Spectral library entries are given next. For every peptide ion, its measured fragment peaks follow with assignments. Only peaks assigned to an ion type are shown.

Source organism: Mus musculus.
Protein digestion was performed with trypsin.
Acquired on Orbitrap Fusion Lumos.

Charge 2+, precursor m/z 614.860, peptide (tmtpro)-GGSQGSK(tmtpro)
305.214 = 0.601 <whole tag>, 334.241 = 0.070 <a1>
362.236 = 0.340 <b1>, 419.257 = 0.193 <b2>
451.319 = 0.608 <y1>, 478.294 = 0.183 <a3>
506.288 = 0.370 <b3>, 538.352 = 0.307 <y2>
595.373 = 0.554 <y3>, 606.352 = 0.280 <p-NH3 2+>
634.347 = 0.477 <b4>, 691.368 = 0.243 <b5>
706.405 = 0.096 <y4-NH3>, 723.432 = 0.165 <y4>
750.404 = 0.145 <a6>, 778.400 = 0.306 <b6>
810.462 = 0.151 <y5>, 867.484 = 0.203 <y6>
1228.712 = 1.000 <p>
Assignment confidence: very strong, 99%

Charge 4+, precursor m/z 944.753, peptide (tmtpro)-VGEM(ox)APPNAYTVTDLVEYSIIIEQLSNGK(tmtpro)
136.075 = 0.116 <imm Y>, 173.128 = 0.054 <internal TV-CO>
201.123 = 0.066 <internal TV>, 229.118 = 0.070 <internal DL>
240.098 = 0.048 <internal EQ-H2O>, 258.108 = 0.068 <internal EQ>
305.214 = 0.119 <whole tag>, 309.155 = 0.152 <internal PPN>
330.165 = 0.057 <internal TDL>, 334.106 = 0.049 <internal GEM(ox)>
376.287 = 0.036 <a1>, 380.192 = 0.106 <internal APPN>
404.282 = 0.201 <b1>, 429.234 = 0.057 <internal VTDL>
451.319 = 0.253 <y1>, 461.305 = 0.065 <b2>
508.341 = 0.235 <y2>, 562.352 = 0.047 <a3>
590.346 = 0.202 <b3>, 622.384 = 0.136 <y3>
673.382 = 0.136 <b4-CH4SO>, 692.388 = 0.048 <y4-NH3>
709.415 = 0.359 <y4>, 737.381 = 0.406 <b4>
744.420 = 0.171 <b5-CH4SO>, 780.423 = 0.073 <a5>
808.418 = 1.000 <b5>, 822.501 = 0.255 <y5>
933.530 = 0.051 <y6-NH3>, 950.556 = 0.048 <y6>
1079.599 = 0.132 <y7>, 1116.564 = 0.067 <b8>
1187.603 = 0.555 <b9>, 1192.685 = 0.109 <y8>
Assignment confidence: very strong, 99%